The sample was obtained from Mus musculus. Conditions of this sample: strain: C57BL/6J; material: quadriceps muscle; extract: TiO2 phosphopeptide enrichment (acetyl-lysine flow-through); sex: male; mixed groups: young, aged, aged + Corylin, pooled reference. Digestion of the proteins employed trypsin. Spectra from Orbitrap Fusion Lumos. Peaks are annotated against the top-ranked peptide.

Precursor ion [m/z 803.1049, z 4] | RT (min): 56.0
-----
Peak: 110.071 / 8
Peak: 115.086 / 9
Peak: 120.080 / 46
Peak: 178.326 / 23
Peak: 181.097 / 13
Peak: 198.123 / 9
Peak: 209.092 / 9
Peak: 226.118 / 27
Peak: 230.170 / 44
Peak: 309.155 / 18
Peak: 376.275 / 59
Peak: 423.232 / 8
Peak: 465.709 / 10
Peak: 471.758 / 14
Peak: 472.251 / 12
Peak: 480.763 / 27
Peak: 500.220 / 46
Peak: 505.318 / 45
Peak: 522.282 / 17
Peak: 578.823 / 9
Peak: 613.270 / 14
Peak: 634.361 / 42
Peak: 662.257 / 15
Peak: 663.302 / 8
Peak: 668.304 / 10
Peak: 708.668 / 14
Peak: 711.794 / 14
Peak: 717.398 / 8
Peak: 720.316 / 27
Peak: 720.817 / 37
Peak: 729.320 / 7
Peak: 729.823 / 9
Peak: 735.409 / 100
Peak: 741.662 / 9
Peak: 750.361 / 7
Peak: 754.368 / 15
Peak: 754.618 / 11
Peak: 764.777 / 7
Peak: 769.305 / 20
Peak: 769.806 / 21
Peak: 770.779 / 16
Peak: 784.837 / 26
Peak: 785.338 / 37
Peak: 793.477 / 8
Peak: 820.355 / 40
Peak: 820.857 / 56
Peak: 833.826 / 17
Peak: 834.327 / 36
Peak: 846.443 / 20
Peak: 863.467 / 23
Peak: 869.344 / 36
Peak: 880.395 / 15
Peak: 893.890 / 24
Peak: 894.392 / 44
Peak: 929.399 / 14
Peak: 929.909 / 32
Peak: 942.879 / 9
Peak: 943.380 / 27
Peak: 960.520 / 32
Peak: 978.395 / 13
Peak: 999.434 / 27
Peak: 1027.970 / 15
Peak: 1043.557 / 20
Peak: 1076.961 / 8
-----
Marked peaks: 110.071 is Imm-H, 120.080 is Imm-F, 198.123 is int PQ-CO, 226.118 is int PQ, 230.170 is whole tag, 376.275 is y1, 423.232 is y5-H2O(2+), 465.709 is b5(2+), 471.758 is y6-H2O(2+), 472.251 is y6-NH3(2+), 480.763 is y6(2+), 500.220 is b6-H3PO4(2+), 505.318 is y2, 522.282 is y7-H3PO4(2+), 578.823 is y8-H3PO4(2+), 613.270 is b8-H3PO4(2+), 634.361 is y3, 662.257 is b8(2+), 711.794 is b9(2+), 717.398 is y4-H2O, 720.316 is b10-H3PO4(2+), 720.817 is b10-H3PO4(2+) M+1, 735.409 is y4, 769.305 is b10(2+), 769.806 is b10(2+) M+1, 784.837 is b11-H3PO4(2+), 785.338 is b11-H3PO4(2+) M+1, 820.355 is b12-H3PO4(2+), 820.857 is b12-H3PO4(2+) M+1, 833.826 is b11(2+), 846.443 is y5-NH3, 863.467 is y5, 869.344 is b12(2+), 893.890 is b13-H3PO4(2+), 894.392 is b13-H3PO4(2+) M+1, 942.879 is b13(2+), 960.520 is y6, 978.395 is b14(2+), 999.434 is b6-H3PO4, 1043.557 is y7-H3PO4
Ranking:
1. (tmt)-HREC(mmts)ES(ph)PEVDEAFALT(ph)PQTEEK(tmt) - secure
Modifications: a TMT 6/10/11-plex tag on the N-terminus, methylthio (MMTS) blocking on C4, phosphorylation on S6, phosphorylation on T16 and a TMT 6/10/11-plex tag on K22
Molecular formula: C124[13C]8H209N31[15N]2O51P2S2
Precursor error: +0.1 ppm
Intensity explained: 76%
Cleavages seen: 14 of 21
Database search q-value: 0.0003
Protein: Myocyte enhancer factor 2D (Mef2d, E9QKT0)
Observed mass: 3208.390 Da
Order not shown by the fragments: H1-E5, S6-E8, L15-T16